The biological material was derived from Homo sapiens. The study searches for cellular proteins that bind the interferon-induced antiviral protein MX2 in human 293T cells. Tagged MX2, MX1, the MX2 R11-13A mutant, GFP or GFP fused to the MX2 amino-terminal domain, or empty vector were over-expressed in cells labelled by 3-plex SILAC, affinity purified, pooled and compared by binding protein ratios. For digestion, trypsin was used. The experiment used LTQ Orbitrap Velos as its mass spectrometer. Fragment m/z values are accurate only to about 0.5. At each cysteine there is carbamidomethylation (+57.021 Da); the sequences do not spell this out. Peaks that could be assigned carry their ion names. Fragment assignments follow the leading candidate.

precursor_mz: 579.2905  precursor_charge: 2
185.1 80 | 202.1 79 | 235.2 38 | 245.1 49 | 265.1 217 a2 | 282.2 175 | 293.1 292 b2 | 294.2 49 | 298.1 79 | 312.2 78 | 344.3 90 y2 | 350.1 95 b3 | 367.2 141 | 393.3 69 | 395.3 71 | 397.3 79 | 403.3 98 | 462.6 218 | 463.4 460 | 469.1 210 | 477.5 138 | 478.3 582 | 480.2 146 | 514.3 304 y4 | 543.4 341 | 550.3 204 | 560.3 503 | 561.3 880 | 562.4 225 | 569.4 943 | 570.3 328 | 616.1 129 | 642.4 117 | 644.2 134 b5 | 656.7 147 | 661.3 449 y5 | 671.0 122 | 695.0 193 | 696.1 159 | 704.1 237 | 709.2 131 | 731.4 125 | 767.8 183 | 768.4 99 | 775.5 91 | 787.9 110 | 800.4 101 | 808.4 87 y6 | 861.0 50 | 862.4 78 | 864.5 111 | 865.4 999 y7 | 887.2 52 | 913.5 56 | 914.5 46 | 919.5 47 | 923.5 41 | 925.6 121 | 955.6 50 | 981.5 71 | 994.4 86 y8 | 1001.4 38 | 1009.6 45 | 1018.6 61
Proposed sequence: YEGFFGLYR(+6.02), 0.99
Formula: C51[13C]6H74N12O14 | Intensity explained: 23% | Bond coverage: 6 of 8 | Measured neutral mass: 1156.566 Da